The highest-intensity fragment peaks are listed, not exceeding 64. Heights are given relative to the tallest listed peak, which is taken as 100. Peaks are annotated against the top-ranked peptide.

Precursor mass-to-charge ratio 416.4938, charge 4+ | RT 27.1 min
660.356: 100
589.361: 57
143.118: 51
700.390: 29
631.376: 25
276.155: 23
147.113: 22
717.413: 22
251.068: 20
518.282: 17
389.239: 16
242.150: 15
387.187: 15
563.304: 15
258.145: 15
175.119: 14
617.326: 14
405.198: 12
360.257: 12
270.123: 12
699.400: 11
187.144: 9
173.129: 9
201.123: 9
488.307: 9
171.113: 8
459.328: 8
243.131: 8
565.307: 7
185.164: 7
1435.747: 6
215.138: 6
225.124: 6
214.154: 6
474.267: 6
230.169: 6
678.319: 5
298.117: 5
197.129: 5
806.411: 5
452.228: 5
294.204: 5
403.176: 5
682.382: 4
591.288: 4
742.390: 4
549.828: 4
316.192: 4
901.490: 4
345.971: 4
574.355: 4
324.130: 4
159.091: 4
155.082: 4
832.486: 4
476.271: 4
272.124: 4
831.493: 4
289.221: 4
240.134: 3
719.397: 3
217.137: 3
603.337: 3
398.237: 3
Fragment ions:
147.113  y1 +K
289.221  y2 +K[Methyl]
360.257  y3 +A
459.328  y4 +V
230.169  y4(2+)
574.355  y5 +D
631.376  y6 +G
316.192  y6(2+)
831.493  y8 +SI
549.828  y11(2+) +PGL
565.307  b5
901.490  b9-18
Ranked matches:
  IKGEHPGLSIGDVAK[Methyl]K (35%)

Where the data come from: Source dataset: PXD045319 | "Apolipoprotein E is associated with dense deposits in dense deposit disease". Species of origin: Homo sapiens. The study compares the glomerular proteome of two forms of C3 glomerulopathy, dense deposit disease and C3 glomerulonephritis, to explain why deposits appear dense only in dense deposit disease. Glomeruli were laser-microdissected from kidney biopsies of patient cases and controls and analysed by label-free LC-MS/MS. Experimental condition: material: laser-microdissected glomeruli (FFPE kidney biopsy); clinical group: C3 glomerulonephritis. The peptides come from proteins digested with trypsin.